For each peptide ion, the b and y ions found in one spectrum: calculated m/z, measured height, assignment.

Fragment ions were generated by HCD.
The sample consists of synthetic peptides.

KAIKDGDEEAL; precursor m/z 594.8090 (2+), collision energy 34
mass=132.102;height=867 = y1, mass=200.139;height=192 = b2, mass=203.139;height=999 = y2, mass=278.676;height=10 = b5^2+, mass=313.223;height=615 = b3
mass=332.182;height=40 = y3, mass=364.701;height=172 = b7^2+, mass=429.222;height=161 = b8^2+, mass=441.318;height=172 = b4, mass=493.743;height=878 = b9^2+
mass=529.262;height=989 = b10^2+, mass=556.345;height=91 = b5, mass=613.367;height=40 = b6, mass=728.394;height=222 = b7, mass=857.436;height=293 = b8
mass=876.395;height=141 = y8, mass=986.479;height=595 = b9, mass=989.479;height=141 = y9, mass=1057.516;height=353 = b10, mass=1060.516;height=172 = y10

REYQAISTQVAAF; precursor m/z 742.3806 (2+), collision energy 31
mass=166.086;height=370 = y1, mass=237.123;height=360 = y2, mass=286.151;height=20 = b2, mass=308.160;height=60 = y3, mass=381.201;height=330 = b6^2+
mass=407.229;height=20 = y4, mass=424.717;height=200 = b7^2+, mass=449.214;height=40 = b3, mass=475.241;height=40 = b8^2+, mass=539.270;height=190 = b9^2+
mass=577.273;height=140 = b4, mass=588.804;height=430 = b10^2+, mass=624.323;height=50 = b11^2+, mass=648.310;height=390 = b5, mass=761.394;height=999 = b6
mass=848.426;height=300 = b7, mass=949.474;height=170 = b8, mass=1077.532;height=789 = b9, mass=1176.601;height=280 = b10, mass=1247.638;height=260 = b11
mass=1318.675;height=50 = b12

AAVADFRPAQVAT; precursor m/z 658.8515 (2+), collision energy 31
mass=143.081;height=649 = b2, mass=191.103;height=809 = y2, mass=242.150;height=80 = b3, mass=313.187;height=320 = b4, mass=428.214;height=80 = b5
mass=563.804;height=90 = b11^2+, mass=586.320;height=110 = y6, mass=587.814;height=70 = y11^2+, mass=731.383;height=320 = b7, mass=742.421;height=160 = y7
mass=889.489;height=450 = y8, mass=1004.516;height=999 = y9, mass=1126.600;height=569 = b11, mass=1174.621;height=200 = y11